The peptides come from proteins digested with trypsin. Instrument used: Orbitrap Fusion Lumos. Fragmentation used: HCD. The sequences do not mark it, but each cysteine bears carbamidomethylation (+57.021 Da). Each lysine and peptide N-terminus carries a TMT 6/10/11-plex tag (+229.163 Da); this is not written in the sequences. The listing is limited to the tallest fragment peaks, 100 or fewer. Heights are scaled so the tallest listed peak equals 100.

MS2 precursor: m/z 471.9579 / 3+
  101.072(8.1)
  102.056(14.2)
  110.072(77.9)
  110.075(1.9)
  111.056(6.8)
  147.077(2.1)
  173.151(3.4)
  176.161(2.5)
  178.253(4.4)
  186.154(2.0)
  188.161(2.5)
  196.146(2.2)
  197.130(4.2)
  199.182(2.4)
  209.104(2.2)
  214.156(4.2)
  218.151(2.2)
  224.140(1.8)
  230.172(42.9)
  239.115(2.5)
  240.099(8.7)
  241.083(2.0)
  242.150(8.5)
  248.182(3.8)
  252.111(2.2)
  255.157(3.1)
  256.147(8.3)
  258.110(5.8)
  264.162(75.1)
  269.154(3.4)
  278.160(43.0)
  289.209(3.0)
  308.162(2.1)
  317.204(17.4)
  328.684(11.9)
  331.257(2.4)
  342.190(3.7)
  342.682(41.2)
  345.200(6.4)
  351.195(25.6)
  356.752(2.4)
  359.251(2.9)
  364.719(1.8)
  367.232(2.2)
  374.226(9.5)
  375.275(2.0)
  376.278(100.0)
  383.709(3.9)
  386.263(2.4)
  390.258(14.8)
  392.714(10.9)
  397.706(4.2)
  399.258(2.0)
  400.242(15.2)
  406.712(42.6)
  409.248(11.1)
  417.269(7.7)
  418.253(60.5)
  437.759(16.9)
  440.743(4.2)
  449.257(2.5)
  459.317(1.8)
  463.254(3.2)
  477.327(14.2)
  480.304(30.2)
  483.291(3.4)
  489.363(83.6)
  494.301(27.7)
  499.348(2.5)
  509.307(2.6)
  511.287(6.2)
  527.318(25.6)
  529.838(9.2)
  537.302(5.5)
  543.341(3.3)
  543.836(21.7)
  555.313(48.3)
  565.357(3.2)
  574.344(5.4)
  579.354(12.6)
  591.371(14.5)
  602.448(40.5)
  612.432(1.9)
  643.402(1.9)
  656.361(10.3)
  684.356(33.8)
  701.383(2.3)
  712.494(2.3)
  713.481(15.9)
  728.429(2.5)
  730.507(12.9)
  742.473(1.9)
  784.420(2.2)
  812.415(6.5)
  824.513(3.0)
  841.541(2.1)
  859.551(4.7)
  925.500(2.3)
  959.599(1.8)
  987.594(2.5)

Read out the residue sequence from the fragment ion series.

The neutral mass calculated from the precursor m/z 471.9579 and charge 3+ is 1412.852 Da.

y series, C-terminal end first, starting from the mass of water plus a proton (19.018):
y1 376.278: +357.260 = K(+229.16)
y2 489.363: +113.085 = L/I
y3 602.448: +113.085 = L/I
y4 730.507: +128.059 = Q
y5 859.551: +129.044 = E
MH+ minus the last y ion: 554.31 = residues left unassigned

b ions read from the N-terminal end; the starting point is a proton (1.007):
b1 317.204: +316.197 = S with the terminal +229.16
b2 418.253: +101.049 = T
b3 555.313: +137.060 = H
b4 684.356: +129.043 = E
b5 812.415: +128.059 = Q
b6 925.500: +113.085 = L/I
From the final b ion to the whole peptide (MH+ minus water): 470.35 = a gap, perhaps K(+229.16) + L/I

The matched peptide reads STHEQLIK and has a calculated mass of 1412.839 Da. Telling L from I takes more than these masses.

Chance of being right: 0.99
Assignments: {"101.072": "immonium Q", "102.056": "immonium E", "110.072": "immonium H", "214.156": "QL-CO internal", "230.172": "cleaved tag", "239.115": "TH internal", "240.099": "EQ-H2O internal", "242.150": "QL internal", "258.110": "EQ internal", "269.154": "b3-H2O++", "278.160": "b3++", "289.209": "a1", "317.204": "b1", "342.682": "b4++", "359.251": "y1-NH3", "376.278": "y1", "390.258": "a2", "397.706": "b5-H2O++", "400.242": "b2-H2O", "406.712": "b5++", "418.253": "b2", "463.254": "b6++", "489.363": "y2", "511.287": "b7-NH3++", "527.318": "a3", "537.302": "b3-H2O", "555.313": "b3", "602.448": "y3", "656.361": "a4", "684.356": "b4", "712.494": "y4-H2O", "713.481": "y4-NH3", "730.507": "y4", "784.420": "a5", "812.415": "b5", "841.541": "y5-H2O", "859.551": "y5", "925.500": "b6"}